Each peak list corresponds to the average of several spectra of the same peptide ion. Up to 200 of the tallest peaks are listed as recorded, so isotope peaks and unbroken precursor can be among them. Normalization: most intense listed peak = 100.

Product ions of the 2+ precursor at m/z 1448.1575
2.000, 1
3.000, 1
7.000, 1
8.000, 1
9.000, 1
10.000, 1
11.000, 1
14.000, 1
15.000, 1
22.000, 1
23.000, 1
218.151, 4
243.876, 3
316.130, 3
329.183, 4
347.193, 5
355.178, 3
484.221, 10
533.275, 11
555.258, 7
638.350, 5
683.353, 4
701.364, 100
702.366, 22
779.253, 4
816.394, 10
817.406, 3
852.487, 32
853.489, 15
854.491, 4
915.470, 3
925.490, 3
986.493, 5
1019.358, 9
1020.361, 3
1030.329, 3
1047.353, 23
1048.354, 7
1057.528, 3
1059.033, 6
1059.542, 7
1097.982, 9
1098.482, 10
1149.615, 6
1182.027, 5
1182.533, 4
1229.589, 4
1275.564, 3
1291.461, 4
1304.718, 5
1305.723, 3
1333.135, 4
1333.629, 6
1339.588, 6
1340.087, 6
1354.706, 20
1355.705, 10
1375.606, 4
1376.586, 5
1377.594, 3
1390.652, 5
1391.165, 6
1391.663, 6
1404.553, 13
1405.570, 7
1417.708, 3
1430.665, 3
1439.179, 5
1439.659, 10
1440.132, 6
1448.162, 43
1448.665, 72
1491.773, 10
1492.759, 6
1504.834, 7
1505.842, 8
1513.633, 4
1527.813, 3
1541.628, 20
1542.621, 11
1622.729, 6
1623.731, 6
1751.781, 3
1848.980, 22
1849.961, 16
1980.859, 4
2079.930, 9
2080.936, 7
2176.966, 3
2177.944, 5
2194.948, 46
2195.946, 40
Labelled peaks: 218.151 (y2 +AK); 347.193 (y3 +E); 533.275 (y4 +W); 701.364 (y6 +PA); 816.394 (y7 +D); 915.470 (y8 +V); 986.493 (y9 +A); 1057.528 (y10 +A); 1354.706 (y13 +PLS); 1491.773 (y14 +H); 1848.980 (y17 +PFI); 1059.033 (y19^2+ +MH); 1333.135 (y24^2+); 1390.652 (y25^2+ +D); 779.253 (b7); 1047.353 (b9 +MH); 1291.461 (b11 +PF); 1404.553 (b12 +I); 1541.628 (b13 +H); 1751.781 (b15 +PL); 1980.859 (b18 +SAA); 2079.930 (b19 +V); 2194.948 (b20 +D); 1097.982 (b20^2+); 1182.027 (b22^2+ +PA); 1339.588 (b24^2+ +WE); 329.183 (y3-18); 683.353 (y6-18); 1030.329 (b9-17); 2176.966 (b20-18); 2177.944 (b20-17); 1019.358 (a9); 1513.633 (a13); 1439.179 (precursor-18^2+); 1439.659 (precursor-17^2+); 1448.162 (precursor^2+); 316.130 (int WE); 355.178 (int PAW); 484.221 (int PAWE); 555.258 (int PAWEA); 702.366 (y6 isotope); 817.406 (y7 isotope); 1020.361 (a9 isotope); 1048.354 (b9 isotope); 1059.542 (y19^2+ isotope); 1098.482 (b20^2+ isotope); 1182.533 (b22^2+ isotope); 1333.629 (y24^2+ isotope); 1340.087 (b24^2+ isotope); 1355.705 (y13 isotope); 1391.165 (y25^2+ isotope); 1391.663 (y25^2+ 2nd isotope); 1405.570 (b12 isotope); 1448.665 (precursor^2+ isotope); 1492.759 (y14 isotope); 1542.621 (b13 isotope); 1849.961 (y17 isotope); 2080.936 (b19 isotope); 2195.946 (b20 isotope)
Best match: DDMNTSDMHPFIHPLSAAVDPAWEAK (high)
Modifications: none
Calculated monoisotopic mass: 2894.3004 Da
Bond coverage: 16 of 25
From protein: Respiratory nitrate reductase 1 alpha chain (narG, P09152)
Stretches of unproven order: M3-D7, M8-H9, P10-F11, P14-L15, P21-A22, A25-K26

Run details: Sample: Escherichia coli. The method of fragmentation was HCD.